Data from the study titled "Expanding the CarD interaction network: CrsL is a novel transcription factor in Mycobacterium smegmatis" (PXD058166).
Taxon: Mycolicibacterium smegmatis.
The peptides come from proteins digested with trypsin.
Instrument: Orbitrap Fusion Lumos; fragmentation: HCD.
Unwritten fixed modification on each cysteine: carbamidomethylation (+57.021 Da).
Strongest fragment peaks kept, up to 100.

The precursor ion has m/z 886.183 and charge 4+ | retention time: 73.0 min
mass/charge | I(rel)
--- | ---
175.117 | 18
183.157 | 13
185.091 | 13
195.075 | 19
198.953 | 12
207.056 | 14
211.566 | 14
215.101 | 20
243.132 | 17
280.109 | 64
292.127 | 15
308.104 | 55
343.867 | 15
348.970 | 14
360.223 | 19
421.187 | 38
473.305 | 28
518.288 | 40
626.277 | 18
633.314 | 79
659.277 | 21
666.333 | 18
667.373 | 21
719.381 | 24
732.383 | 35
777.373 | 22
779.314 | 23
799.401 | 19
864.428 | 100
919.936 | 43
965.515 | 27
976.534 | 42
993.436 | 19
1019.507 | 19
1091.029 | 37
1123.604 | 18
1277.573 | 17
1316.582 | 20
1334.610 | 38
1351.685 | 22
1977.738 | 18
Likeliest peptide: DGLCNVFVPHATAGLAIIETGAGSDDDLVDTLER (60%)
Ion assignments: y1 (175.117), y4 (518.288), y5 (633.314), b6 (659.277), y6 (732.383), y11 (1277.573), y12-H2O (1316.582)